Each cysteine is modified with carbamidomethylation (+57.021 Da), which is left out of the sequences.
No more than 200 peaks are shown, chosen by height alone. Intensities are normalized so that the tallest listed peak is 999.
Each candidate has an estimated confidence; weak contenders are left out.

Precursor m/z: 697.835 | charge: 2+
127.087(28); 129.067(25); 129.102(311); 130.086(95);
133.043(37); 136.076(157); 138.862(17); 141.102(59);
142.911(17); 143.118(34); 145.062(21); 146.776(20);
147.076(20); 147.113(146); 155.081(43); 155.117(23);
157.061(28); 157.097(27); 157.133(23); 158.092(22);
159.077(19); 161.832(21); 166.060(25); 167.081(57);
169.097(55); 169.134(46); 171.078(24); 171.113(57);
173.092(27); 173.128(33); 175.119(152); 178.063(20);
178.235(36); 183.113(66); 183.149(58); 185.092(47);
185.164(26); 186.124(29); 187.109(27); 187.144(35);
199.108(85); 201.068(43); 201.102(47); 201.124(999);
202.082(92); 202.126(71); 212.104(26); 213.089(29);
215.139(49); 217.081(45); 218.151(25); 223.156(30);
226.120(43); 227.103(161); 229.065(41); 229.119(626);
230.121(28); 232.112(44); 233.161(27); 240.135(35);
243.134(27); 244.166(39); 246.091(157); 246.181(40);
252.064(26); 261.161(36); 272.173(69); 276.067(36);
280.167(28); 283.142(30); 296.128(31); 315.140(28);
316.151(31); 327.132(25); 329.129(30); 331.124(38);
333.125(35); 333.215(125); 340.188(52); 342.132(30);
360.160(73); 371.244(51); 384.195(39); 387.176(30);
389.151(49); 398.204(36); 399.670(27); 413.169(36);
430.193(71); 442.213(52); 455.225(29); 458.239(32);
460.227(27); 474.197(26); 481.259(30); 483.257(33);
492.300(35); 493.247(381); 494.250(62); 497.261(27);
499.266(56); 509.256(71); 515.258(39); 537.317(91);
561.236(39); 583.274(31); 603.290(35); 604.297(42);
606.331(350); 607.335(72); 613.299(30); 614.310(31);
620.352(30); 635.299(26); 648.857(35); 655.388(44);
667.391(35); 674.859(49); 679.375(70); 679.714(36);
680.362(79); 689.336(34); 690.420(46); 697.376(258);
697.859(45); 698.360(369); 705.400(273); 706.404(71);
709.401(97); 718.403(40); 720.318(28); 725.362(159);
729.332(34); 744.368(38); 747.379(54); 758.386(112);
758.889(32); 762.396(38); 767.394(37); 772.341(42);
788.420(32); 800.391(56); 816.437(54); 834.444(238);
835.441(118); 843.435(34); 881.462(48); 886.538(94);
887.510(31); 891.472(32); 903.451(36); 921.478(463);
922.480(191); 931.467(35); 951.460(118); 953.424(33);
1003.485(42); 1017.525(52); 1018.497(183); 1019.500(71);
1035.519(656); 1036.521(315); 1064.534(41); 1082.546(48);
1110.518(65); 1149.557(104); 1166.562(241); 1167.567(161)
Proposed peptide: DLMNSEVICSVK
Match confidence: confident, 99%
Theoretical neutral mass: 1393.6581 Da
Explained intensity: 54%
Bonds covered: 10 of 11
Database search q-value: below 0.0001
Species: Mus musculus
Precursor neutral mass: 1393.655 Da
Order not shown by the fragments: D1-L2
Ion assignments:
  129.102 y1-H2O
  130.086 y1-NH3
  133.043 Imm-C(cam)
  147.113 y1
  169.097 int SV-H2O
  187.109 int SV
  201.124 a2
  202.082 int NS
  202.126 a2+i
  217.081 int SE
  229.119 b2
  230.121 b2+i
  246.091 int MN
  246.181 y2
  316.151 int SEV
  331.124 int NSE
  333.125 int MNS
  333.215 y3
  360.160 b3
  430.193 int NSEV
  460.227 int VICS
  493.247 y4
  494.250 y4+i
  509.256 y9-H2O(2+)
  561.236 b5
  606.331 y5
  607.335 y5+i
  705.400 y6
  706.404 y6+i
  816.437 y7-H2O
  834.444 y7
  835.441 y7+i
  921.478 y8
  922.480 y8+i
  1018.497 y9-NH3
  1019.500 y9-NH3+i
  1035.519 y9
  1036.521 y9+i
  1166.562 y10
  1167.567 y10+i

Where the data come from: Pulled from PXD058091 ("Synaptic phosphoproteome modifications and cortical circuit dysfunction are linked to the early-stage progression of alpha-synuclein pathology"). The sample under study is from Mus musculus. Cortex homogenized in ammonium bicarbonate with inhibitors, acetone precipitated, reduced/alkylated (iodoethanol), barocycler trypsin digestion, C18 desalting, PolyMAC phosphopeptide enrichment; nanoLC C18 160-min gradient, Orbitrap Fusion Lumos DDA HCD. Experimental condition: strain: C57; material: sensorimotor cortex homogenate; treatment: alpha-synuclein preformed fibrils; time: 3 months post-injection; extract: phosphopeptide enrichment (PolyMAC). The proteins were cleaved with trypsin. Acquired on Orbitrap Fusion Lumos with HCD.